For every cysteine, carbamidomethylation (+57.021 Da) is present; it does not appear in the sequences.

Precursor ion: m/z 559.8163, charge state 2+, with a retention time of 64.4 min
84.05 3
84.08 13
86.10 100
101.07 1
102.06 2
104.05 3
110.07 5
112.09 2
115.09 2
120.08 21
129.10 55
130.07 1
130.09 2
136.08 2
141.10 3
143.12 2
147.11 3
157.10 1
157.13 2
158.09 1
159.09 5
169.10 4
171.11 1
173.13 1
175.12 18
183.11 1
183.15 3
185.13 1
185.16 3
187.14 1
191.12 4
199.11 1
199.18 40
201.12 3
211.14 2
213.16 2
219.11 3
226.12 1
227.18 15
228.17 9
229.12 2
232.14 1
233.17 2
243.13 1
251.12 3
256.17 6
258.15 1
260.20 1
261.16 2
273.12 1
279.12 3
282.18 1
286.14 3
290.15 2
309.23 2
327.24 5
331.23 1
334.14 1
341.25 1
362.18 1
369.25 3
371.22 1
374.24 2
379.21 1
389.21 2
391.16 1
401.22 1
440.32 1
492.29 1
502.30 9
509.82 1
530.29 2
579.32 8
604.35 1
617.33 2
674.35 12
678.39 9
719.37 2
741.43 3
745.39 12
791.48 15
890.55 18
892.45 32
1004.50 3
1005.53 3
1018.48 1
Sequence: IIFAGDLVDR
Confidence: very strong
Formula: C51H83N13O15 | Precursor mass error: +4.4 ppm | Share of listed intensity explained: 56% | Cleavages seen: 9 of 9 | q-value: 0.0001 | Protein: Ser/Thr protein phosphatase family protein (MXAN_1509, Q1DC62) | Order not shown by the fragments: none
Ions assigned: 175.12: y1 +R, 290.15: y2 +D, 389.21: y3 +V, 674.35: y6 +GDL, 745.39: y7 +A, 892.45: y8 +F, 1005.53: y9 +I, 227.18: b2 +II, 374.24: b3 +F, 502.30: b5 +AG, 617.33: b6 +D, 158.09: y1-NH3, 273.12: y2-NH3, 199.18: a2, 185.16: int(LV-CO), 191.12: int(FA-CO), 201.12: int(DL-CO), 213.16: int(LV), 219.11: int(FA), 229.12: int(DL), 233.17: int(IF-CO), 261.16: int(IF), 286.14: int(GDL), 391.16: int(FAGD), 86.10: imm. L/I, 112.09: imm. R-NH3, 120.08: imm. F
Probable second peptide in the scan: VKVLVSIFGR [z=2] - 228.17: b2, 232.14: y2, 327.24: b3, 379.21: y3, 440.32: b4, 492.29: y4, 579.32: y5, 678.39: y6, 791.48: y7, 890.55: y8

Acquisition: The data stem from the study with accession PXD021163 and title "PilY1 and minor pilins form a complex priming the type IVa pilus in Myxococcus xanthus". Sampled organism(s): Myxococcus xanthus DK 1622. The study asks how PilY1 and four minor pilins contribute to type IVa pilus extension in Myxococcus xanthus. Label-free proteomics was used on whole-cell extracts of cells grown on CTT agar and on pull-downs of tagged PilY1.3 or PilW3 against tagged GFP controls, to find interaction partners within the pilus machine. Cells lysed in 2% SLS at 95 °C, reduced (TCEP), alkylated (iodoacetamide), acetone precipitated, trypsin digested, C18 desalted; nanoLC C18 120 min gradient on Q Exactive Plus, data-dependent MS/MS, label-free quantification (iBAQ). Conditions of this sample: strain: DK1622 derivative. Proteolysis: trypsin.